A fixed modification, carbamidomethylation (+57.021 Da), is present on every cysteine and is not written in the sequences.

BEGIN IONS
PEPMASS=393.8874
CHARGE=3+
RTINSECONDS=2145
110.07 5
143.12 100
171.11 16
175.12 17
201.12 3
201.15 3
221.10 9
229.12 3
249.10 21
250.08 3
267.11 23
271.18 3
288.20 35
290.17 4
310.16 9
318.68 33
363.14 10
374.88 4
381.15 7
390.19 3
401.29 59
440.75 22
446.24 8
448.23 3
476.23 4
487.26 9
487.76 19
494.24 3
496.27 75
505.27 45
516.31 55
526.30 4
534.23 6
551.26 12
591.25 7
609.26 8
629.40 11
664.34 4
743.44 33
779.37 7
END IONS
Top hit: GLEHNLDLLR 99%
PTMs: none
Intensity explained: 83%
Measured neutral mass: 1178.640 Da
Order taken from the database: none
Annotated peaks:
- imm(H), 110.07
- a2, 143.12
- b2, 171.11
- y1, 175.12
- int. LD-CO, 201.12
- y3^2+, 201.15
- int. LD, 229.12
- int. EH-H2O, 249.10
- int. EH, 267.11
- y2-NH3, 271.18
- y2, 288.20
- int. EHN-H2O, 363.14
- y9^3+, 374.88
- int. EHN, 381.15
- b7^2+, 390.19
- y3, 401.29
- y7^2+, 440.75
- int. LEHN, 494.24
- y8-H2O^2+, 496.27
- y8^2+, 505.27
- y4, 516.31
- b5-NH3, 534.23
- b5, 551.26
- y5, 629.40
- b6, 664.34
- y6, 743.44
- b7, 779.37

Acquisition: Experimental condition: run type: standard. Fragmentation: HCD. The sample consists of synthetic peptides.